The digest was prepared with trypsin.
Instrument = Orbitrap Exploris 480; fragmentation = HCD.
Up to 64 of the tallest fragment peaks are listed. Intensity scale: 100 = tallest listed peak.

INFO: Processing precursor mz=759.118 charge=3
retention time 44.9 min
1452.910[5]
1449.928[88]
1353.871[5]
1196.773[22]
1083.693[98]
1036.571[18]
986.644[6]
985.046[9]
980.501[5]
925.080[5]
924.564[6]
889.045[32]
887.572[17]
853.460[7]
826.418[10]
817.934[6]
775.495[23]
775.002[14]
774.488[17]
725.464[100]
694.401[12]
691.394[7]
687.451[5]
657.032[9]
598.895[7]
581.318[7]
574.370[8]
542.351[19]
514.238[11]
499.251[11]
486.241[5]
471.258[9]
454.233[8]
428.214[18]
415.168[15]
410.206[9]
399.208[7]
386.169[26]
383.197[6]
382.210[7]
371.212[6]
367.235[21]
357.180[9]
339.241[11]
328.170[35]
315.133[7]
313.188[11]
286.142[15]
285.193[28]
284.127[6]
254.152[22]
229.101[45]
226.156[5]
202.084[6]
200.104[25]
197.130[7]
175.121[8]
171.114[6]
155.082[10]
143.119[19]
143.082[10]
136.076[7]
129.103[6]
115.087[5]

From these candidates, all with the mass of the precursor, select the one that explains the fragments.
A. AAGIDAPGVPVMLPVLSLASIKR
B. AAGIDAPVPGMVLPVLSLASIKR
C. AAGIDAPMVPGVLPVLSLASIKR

Option: C; peptide: AAGIDAPMVPGVLPVLSLASIKR.

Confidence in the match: almost certain
What each peak is: 725.464 = y14^2+ | 1083.693 = y10 | 1449.928 = y14 | 229.101 = PM internal | 328.170 = PMV internal | 889.045 = y17^2+ | 285.193 = a4 | 200.104 = b3 | 254.152 = VPG internal | 1196.773 = y11 | 367.235 = PGVL internal | 143.119 = GI-28 internal | 542.351 = y10^2+ | 428.214 = b5 | 887.572 = y8 | 774.488 = y7 | 286.142 = GID internal | 415.168 = DAPM internal | 775.002 = y15^2+ | 313.188 = b4 | 499.251 = b6 | 155.082 = PG internal | 143.082 = b2 | 826.418 = b9 | 357.180 = AGID internal | 471.258 = a6 | 410.206 = b5-18 | 574.370 = y5 | 175.121 = y1 | 197.130 = VP internal | 581.318 = PMVPGV internal | 598.895 = y11^2+ | 399.208 = APMV internal | 171.114 = GI internal | 986.644 = y9 | 924.564 = y18^2+ | 284.127 = DAP internal | 980.501 = b11 | 115.087 = a2 | 687.451 = y6